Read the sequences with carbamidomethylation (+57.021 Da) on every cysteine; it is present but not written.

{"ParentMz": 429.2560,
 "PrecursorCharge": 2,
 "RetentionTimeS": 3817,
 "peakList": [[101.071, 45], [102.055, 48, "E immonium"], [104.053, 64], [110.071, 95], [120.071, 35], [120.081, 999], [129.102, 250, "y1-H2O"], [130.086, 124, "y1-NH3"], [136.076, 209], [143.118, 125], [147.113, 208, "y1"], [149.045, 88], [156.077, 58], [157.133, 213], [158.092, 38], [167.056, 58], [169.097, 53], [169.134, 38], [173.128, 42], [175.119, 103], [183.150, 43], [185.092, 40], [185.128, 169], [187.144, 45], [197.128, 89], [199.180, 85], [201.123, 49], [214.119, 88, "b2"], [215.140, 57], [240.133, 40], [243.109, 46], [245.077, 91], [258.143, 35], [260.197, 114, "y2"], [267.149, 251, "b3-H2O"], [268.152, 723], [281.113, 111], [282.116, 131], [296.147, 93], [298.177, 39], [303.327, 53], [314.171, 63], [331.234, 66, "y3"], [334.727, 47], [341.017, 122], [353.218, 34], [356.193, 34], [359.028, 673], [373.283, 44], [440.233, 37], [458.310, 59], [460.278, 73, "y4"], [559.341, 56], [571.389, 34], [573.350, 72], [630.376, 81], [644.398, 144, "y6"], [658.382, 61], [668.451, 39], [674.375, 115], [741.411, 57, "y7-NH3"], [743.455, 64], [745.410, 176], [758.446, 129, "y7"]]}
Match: VNALEALK
Reliability: 0.99
Other contenders: n/a
Modifications: none | Precursor error: -5.1 ppm | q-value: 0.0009 | Observed mass: 856.497 Da | Order not fixed by the main ion series: A3-L4

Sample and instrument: The digesting enzyme was trypsin. Fragmentation | HCD.